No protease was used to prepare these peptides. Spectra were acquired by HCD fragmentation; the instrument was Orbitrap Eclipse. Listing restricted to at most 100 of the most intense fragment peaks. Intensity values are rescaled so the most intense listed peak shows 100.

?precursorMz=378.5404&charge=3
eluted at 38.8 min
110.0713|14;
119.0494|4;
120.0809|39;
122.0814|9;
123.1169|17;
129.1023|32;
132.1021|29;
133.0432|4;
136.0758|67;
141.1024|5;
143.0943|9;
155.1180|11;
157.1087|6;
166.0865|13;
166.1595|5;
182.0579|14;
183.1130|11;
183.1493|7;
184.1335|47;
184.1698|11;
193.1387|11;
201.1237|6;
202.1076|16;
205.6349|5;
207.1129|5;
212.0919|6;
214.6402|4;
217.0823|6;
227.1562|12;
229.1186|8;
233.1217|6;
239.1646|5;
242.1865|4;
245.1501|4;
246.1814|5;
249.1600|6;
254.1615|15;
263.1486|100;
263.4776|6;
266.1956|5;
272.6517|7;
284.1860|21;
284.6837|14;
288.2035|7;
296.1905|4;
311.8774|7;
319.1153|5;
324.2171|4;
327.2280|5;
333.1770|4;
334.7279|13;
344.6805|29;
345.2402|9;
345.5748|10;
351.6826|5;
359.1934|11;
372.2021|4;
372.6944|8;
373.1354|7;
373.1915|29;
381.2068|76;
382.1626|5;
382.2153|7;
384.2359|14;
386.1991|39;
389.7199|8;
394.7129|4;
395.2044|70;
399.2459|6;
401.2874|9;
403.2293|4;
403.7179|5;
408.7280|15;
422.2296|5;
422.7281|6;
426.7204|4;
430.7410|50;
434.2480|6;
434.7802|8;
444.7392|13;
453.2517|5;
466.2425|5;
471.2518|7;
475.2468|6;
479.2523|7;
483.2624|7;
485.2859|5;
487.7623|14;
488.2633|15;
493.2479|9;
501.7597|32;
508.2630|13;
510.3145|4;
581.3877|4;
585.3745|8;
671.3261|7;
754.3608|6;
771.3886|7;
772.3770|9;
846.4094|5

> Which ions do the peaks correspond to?
132.1021  y1 +L
254.1615  b2 +RP
205.6349  b3(2+) +R
263.1486  b4(2+) +D
344.6805  b5(2+) +Y
395.2044  b6(2+) +T
444.7392  b7(2+) +V
501.7597  b8(2+) +N
229.1186  y2-17
508.2630  b4-17
671.3261  b5-17
771.3886  b6-18
772.3770  b6-17
386.1991  b6-18(2+)
493.2479  b8-17(2+)
136.0758  Y immonium

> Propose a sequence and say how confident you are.
#1 RPRDYTVNL: very high, 99%